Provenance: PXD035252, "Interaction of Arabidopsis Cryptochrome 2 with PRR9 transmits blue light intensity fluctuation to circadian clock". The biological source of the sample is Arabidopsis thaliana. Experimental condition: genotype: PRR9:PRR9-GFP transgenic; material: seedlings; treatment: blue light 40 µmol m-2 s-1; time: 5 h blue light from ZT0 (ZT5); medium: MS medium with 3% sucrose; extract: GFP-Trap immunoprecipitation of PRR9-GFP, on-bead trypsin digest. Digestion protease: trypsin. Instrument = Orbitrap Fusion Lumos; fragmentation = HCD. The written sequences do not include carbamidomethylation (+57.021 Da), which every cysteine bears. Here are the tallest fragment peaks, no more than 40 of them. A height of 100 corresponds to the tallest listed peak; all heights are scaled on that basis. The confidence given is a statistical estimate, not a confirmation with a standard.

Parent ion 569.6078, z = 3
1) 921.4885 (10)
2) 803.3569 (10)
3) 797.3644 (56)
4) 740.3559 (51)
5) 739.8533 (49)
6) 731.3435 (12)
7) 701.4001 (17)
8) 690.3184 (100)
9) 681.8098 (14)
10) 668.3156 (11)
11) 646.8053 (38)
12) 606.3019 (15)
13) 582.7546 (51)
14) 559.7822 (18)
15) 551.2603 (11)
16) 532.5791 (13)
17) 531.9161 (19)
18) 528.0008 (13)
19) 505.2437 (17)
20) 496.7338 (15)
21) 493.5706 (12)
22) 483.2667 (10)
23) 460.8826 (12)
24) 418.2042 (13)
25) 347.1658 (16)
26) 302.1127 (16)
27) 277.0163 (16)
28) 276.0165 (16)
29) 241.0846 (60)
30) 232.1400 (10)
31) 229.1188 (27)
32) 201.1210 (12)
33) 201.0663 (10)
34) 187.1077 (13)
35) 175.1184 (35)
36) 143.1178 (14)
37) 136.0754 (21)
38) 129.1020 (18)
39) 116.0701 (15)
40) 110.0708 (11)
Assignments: 175.1184 y1, 606.3019 y5, 496.7338 y8++, 582.7546 y10++, 646.8053 y11++, 690.3184 y12++, 739.8533 y13++, 493.5706 y13+++, 797.3644 y14++, 531.9161 y14+++, 229.1188 b2, 551.2603 b10++, 681.8098 b12++, 731.3435 b13++, 201.1210 a2, 187.1077 int. VS, 740.3559 y13++ isotope
Suggested sequence: LDVSKGDRDDCTVAR
ID confidence: 0.99
PTMs: only the fixed ones
Elemental formula: C67H115N23O27S
Calculated mass: 1705.8053 Da
Precursor error: -2.2 ppm
Backbone bonds with an ion: 10 of 14
Measured neutral mass: 1705.802 Da